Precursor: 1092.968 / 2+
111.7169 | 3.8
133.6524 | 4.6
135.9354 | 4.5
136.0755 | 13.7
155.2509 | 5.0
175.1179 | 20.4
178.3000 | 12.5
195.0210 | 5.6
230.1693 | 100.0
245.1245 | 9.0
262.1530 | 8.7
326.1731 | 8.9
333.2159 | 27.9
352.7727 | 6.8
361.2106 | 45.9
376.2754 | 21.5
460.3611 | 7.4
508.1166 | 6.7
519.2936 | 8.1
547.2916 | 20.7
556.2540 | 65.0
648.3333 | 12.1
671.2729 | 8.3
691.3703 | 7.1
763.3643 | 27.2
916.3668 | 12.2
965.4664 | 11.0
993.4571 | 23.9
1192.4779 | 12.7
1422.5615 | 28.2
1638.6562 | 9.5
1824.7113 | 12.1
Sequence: [+229.1629]-MWTDTEFENMDMYSR [firm]
Chemical formula: C91[13C]4H138N21[15N]O31S3
Matched intensity: 82%
Observed mass: 2183.921 Da
Residues whose order the peaks leave open: T5-E6, F7-E8, N9-M10, M12-Y13
What each peak is: 175.1179: y1, 262.1530: y2, 556.2540: y4, 671.2729: y5, 916.3668: y7, 1192.4779: y9, 1422.5615: y11, 1638.6562: y13, 1824.7113: y14, 361.2106: b1, 547.2916: b2, 648.3333: b3, 763.3643: b4, 993.4571: b6, 245.1245: y2-NH3, 333.2159: a1, 519.2936: a2, 136.0755: immonium Y, 230.1693: tag ion

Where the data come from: The study's record names Homo sapiens and Mus musculus. Recorded for this sample: method: TMT isobaric labelling, high pH reversed-phase fractionation, nanoLC-MS/MS DDA; fraction: fraction 10. Cleavage enzyme: trypsin. Ion dissociation was performed by HCD.